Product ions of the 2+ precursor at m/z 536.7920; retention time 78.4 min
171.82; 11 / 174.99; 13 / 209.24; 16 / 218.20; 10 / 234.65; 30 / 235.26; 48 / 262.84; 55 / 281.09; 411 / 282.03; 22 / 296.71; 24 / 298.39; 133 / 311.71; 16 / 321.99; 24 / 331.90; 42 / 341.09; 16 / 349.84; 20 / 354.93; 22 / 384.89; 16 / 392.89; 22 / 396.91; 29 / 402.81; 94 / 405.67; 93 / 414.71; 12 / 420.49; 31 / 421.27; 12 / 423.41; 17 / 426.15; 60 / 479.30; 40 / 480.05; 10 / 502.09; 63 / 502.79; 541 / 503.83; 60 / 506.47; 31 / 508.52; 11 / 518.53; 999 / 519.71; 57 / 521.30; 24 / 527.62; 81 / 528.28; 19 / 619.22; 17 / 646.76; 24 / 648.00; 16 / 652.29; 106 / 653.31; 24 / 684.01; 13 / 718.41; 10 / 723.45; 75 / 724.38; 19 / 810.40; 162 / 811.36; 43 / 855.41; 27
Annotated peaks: 426.15 [y4], 652.29 [y6], 723.45 [y7], 810.40 [y8], 405.67 [y8++], 479.30 [y9++], 262.84 [b2], 855.41 [b8], 521.30 [y5-H2O], 331.90 [b3-H2O], 321.99 [a3], 527.62 [precursor-H2O++], 653.31 [y6 iso1], 724.38 [y7 iso1], 811.36 [y8 iso1]
Possible peptides:
- DFSAIIAHAK (confidence 0.99)
Mods: none | Calculated mass: 1071.5713 Da | Explained intensity: 23% | Bond coverage: 6 of 9 | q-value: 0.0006 | Source protein: Hydroxylamine reductase (hcp, A0ABQ0E562) | Precursor neutral mass: 1071.569 Da | Stretches of unproven order: A7-H8, A9-K10

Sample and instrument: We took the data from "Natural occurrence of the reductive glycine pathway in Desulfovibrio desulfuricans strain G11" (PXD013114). Taxon: Desulfovibrio falkowii. Sample conditions: strain: G11 (DSM 7057); material: cells; medium: heterotrophic (acetate/H2/CO2/sulphate); time: late exponential phase. Proteolysis was carried out with trypsin. The instrument was LTQ Orbitrap, and the fragmentation method was CID. Fragment tolerance: 0.5 m/z.